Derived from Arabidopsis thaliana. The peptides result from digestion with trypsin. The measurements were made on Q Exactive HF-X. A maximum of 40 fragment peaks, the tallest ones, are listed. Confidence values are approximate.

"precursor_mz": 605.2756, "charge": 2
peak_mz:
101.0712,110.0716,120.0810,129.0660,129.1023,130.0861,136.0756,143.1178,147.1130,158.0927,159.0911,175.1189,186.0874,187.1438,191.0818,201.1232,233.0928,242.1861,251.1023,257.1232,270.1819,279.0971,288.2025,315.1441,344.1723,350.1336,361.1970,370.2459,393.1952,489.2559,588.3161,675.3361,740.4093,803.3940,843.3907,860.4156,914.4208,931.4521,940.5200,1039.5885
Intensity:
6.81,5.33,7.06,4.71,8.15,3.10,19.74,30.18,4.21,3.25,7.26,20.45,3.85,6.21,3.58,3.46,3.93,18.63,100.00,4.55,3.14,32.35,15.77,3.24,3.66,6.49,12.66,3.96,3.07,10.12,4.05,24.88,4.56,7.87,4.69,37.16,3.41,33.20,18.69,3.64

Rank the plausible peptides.
DYAGQWQWR 0.99

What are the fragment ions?
175.1189  y1+
361.1970  y2+
489.2559  y3+
675.3361  y4+
803.3940  y5+
860.4156  y6+
931.4521  y7+
279.0971  b2+
350.1336  b3+
158.0927  y1-NH3+
344.1723  y2-NH3+
843.3907  y6-NH3+
914.4208  y7-NH3+
251.1023  a2+
129.0660  internal-AG
186.0874  internal-GQ
257.1232  internal-AGQ
315.1441  internal-QW
101.0712  Q immonium
136.0756  Y immonium
159.0911  W immonium

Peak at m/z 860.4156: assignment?
That peak, m/z 860.4156, is y6+: the last 6 residues (GQWQWR), charge 1+.

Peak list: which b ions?
b2 and b3.

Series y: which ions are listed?
y1, y2, y3, y4, y5, y6 and y7.

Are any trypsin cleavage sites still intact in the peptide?
None.